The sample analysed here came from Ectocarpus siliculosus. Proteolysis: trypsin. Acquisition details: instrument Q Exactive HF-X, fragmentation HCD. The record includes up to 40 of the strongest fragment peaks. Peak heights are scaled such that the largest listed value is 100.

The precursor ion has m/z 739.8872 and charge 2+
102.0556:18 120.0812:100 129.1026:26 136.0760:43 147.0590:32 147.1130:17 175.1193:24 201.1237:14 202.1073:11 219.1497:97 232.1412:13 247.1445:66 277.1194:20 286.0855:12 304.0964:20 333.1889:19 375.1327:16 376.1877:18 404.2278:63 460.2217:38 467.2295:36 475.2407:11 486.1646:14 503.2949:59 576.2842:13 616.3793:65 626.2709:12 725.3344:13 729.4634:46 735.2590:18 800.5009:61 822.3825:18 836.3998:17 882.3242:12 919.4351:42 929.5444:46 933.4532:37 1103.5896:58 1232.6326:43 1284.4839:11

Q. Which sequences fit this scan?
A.
1. VFEC[Propionamide]EALLVATGR, 90%

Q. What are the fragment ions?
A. E immonium = 102.0556 | F immonium = 120.0812 | y1 = 175.1193 | a2 = 219.1497 | y2 = 232.1412 | b2 = 247.1445 | internal FE = 277.1194 | internal EC[Propionamide]-H2O = 286.0855 | internal EC[Propionamide] = 304.0964 | y3 = 333.1889 | internal C[Propionamide]EA = 375.1327 | b3 = 376.1877 | y4 = 404.2278 | y5 = 503.2949 | y6 = 616.3793 | y7 = 729.4634 | y8 = 800.5009 | y9 = 929.5444 | y10 = 1103.5896 | y11 = 1232.6326

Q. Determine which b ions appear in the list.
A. b2 and b3.

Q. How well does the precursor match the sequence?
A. We calculate m/z 739.8872, so the error is 0.0 ppm.

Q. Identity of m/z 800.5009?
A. That's y8 at m/z 800.5009, in other words the last 8 residues (ALLVATGR), charge 1+.